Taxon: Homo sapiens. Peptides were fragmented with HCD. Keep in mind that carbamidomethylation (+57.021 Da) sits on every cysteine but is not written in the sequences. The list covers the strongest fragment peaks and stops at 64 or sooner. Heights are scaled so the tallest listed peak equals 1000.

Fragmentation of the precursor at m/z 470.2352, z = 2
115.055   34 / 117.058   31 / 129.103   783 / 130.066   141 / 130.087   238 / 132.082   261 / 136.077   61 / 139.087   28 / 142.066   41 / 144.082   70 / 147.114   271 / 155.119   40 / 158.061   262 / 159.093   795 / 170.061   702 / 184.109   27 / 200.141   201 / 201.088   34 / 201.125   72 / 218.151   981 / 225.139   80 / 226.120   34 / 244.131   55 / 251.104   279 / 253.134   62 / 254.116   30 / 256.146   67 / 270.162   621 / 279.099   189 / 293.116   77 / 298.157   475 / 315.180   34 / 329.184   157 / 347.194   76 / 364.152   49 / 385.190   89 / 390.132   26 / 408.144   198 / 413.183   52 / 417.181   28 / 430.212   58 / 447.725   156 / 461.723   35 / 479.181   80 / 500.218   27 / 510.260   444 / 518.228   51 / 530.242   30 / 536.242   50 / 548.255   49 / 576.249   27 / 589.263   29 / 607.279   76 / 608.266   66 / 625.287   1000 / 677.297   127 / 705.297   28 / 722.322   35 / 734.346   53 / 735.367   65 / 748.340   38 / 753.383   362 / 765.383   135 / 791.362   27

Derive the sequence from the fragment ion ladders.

The precursor sits at m/z 470.2352 with charge 2+, so the neutral mass is 938.456 Da.

Beginning at water plus a proton (19.018), read the y ions from the C-terminus:
y1 147.114: +128.096 = K
y2 218.151: +71.037 = A
y3 347.194: +129.043 = E
y4 510.260: +163.066 = Y
y5 625.287: +115.027 = D
y6 753.383: +128.096 = K
Remainder from the last y ion to MH+: 186.08 = W

b series, reading in from the N-terminus, initial value a proton (1.007):
b2 315.180: +314.173 = possibly K + W
b3 430.212: +115.032 = D
b5 722.322: +292.110 = possibly E + Y
Final b -> MH+ less water: 199.13 = possibly A + K

Result: WKDYEAK, 938.450 Da (calculated).

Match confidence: 99%
Assignments: 129.103 y1-H2O | 130.087 y1-NH3 | 136.077 imm(Y) | 147.114 y1 | 159.093 imm(W) | 200.141 y2-H2O | 201.088 internal EA | 201.125 y2-NH3 | 218.151 y2 | 244.131 internal KD | 251.104 internal DY-CO | 279.099 internal DY | 293.116 internal YE | 298.157 b2-NH3 | 315.180 b2 | 329.184 y3-H2O | 347.194 y3 | 364.152 internal YEA | 390.132 internal DYE-H2O | 408.144 internal DYE | 413.183 b3-NH3 | 430.212 b3 | 461.723 precursor-NH3^2 | 479.181 internal DYEA | 510.260 y4 | 536.242 internal KDYE | 576.249 b4-NH3 | 607.279 y5-H2O | 608.266 y5-NH3 | 625.287 y5 | 705.297 b5-NH3 | 722.322 b5 | 735.367 y6-H2O | 753.383 y6